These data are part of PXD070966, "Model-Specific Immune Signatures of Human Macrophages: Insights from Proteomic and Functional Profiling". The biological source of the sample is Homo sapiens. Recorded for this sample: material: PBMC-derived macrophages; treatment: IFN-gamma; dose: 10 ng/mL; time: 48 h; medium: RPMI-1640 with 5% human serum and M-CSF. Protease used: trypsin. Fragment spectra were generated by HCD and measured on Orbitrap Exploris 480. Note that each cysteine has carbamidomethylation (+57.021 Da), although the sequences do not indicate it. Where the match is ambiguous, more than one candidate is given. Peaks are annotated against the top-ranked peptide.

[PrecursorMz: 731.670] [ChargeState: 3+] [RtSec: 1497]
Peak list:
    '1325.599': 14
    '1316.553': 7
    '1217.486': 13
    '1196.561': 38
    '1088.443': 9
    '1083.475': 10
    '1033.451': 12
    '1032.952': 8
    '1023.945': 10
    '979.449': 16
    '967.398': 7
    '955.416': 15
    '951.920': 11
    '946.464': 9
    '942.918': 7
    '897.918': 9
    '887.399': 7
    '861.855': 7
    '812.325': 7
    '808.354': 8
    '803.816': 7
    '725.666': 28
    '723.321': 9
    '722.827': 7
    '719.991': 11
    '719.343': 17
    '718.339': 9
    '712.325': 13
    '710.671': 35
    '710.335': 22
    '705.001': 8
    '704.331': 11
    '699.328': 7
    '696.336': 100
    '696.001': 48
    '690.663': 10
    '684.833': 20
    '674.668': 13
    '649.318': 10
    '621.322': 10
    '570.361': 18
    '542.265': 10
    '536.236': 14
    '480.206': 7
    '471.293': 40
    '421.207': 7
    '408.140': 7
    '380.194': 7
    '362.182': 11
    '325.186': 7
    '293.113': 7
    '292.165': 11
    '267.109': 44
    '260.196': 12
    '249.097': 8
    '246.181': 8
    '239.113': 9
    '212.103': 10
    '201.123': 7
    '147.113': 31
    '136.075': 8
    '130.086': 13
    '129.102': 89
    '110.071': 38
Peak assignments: 147.113 (y1 +K), 260.196 (y2 +I), 471.293 (y4 +PN), 570.361 (y5 +V), 946.464 (y8 +NM(+15.99)D), 542.265 (y9++ +H), 1032.952 (y17++), 292.165 (b2 +KY), 421.207 (b3 +E), 536.236 (b4 +D), 649.318 (b5 +I), 812.325 (b13++), 861.855 (b14++ +V), 967.398 (b16++ +PN), 1023.945 (b17++ +I), 129.102 (y1-H2O), 130.086 (y1-NH3), 803.816 (b13-NH3++), 621.322 (a5), 710.335 (precursor-CH4SO+++), 725.666 (precursor-H2O+++), 325.186 (internal PNI), 408.140 (internal YED), 110.071 (imm H), 136.075 (imm Y), 710.671 (precursor-CH4SO+++ iso1), 1033.451 (y17++ iso1)
Possible sequences:
* KYEDICP(+15.99)STHNM(+15.99)DVPNIK (65%)
* other (35%)